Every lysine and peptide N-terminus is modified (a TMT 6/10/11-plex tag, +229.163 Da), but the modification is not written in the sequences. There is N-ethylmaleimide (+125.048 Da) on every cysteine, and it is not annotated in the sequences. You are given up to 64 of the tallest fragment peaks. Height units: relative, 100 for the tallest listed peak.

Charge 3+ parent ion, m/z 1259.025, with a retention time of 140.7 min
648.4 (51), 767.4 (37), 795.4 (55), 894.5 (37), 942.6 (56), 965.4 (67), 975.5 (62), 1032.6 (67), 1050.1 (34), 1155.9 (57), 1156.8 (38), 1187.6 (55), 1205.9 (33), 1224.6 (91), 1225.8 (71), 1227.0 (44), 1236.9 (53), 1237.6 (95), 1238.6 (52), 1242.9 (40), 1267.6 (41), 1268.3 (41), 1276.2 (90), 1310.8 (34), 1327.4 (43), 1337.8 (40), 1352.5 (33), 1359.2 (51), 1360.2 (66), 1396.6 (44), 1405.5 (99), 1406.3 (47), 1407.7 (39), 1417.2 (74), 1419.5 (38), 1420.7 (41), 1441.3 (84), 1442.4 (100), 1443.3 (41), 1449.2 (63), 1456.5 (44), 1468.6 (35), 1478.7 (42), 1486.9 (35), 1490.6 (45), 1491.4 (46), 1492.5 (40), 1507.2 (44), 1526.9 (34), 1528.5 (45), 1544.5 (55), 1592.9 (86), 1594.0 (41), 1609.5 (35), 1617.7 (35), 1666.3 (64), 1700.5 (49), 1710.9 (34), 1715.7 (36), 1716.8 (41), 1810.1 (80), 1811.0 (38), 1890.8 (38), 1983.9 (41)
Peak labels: 942.6 is y7 | 1276.2 is y21++ | 1441.3 is y25++ | 1490.6 is y26++ | 1592.9 is y28++ | 1666.3 is y29++ | 648.4 is b4 | 795.4 is b5 | 894.5 is b6 | 965.4 is b7 | 1224.6 is b10 | 1310.8 is b22++ | 1417.2 is b24++ | 1700.5 is b30++ | 1155.9 is y19++ or y9
ID: DVFGFVAGSDQLNVISCQGLSQGRPGISLVK
Estimated confidence: 90%
Modifications: only the fixed ones; Monoisotopic mass: 3774.0180 Da; Protein's organism: Mus musculus; Observed mass: 3774.053 Da

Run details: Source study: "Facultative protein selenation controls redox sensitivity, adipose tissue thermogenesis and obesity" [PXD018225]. The material is from Mus musculus. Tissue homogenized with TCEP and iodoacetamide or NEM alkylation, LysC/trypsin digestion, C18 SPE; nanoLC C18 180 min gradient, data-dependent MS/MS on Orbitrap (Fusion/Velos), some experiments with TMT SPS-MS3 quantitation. The digest was prepared with trypsin. Spectra from LTQ Orbitrap Velos, fragmentation method CID. Fragment masses are of low resolution, good to about 0.5 m/z.